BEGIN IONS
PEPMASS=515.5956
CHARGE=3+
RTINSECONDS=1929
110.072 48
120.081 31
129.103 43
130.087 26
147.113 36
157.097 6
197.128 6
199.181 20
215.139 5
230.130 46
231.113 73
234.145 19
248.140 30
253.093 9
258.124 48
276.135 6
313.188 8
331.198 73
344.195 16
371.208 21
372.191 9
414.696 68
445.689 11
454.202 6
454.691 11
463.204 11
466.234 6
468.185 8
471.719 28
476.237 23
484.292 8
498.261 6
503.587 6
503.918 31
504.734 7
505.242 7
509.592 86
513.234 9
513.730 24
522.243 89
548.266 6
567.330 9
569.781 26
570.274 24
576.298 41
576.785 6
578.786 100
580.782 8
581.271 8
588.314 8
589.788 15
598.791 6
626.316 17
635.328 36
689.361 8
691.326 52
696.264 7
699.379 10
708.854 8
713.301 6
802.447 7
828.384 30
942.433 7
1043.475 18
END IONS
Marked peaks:
ion	m/z
y1+	147.113
y2+	234.145
y3+	331.198
y6+	576.298
y7+	691.326
y8+	828.384
y8++	414.696
y9+	942.433
y9++	471.719
y10+	1043.475
y10++	522.243
y11++	578.786
y12++	635.328
y13++	708.854
b2+	276.135
y1-H2O+	129.103
y1-NH3+	130.087
y3-H2O+	313.188
y3-H2O++	157.097
y9-NH3++	463.204
y10-H2O++	513.234
y10-NH3++	513.730
y11-H2O++	569.781
y11-NH3++	570.274
y12-H2O++	626.316
b2-H2O+	258.124
b3-H2O+	371.208
b3-NH3+	372.191
b4-H2O+	484.292
b6-H2O+	699.379
b8-H2O++	476.237
b9-NH3++	505.242
b10-H2O++	548.266
b11-H2O++	598.791
a2+	248.140
p-H2O+++	509.592
internal LT-H2O	197.128
internal LT	215.139
internal HD	253.093
internal TNHD	468.185
imm H	110.072
imm F	120.081
Best candidate: QFILTNHDGSTPSK (confidence 99%)
Modified residues: none
Elemental formula: C67H105N19O23
Theoretical neutral mass: 1543.7631 Da
Mass error: +1.2 ppm
Matched intensity: 78%
Organism: Homo sapiens

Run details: Origin (species): Homo sapiens. Digestion protease: trypsin. How were the ions fragmented? By HCD.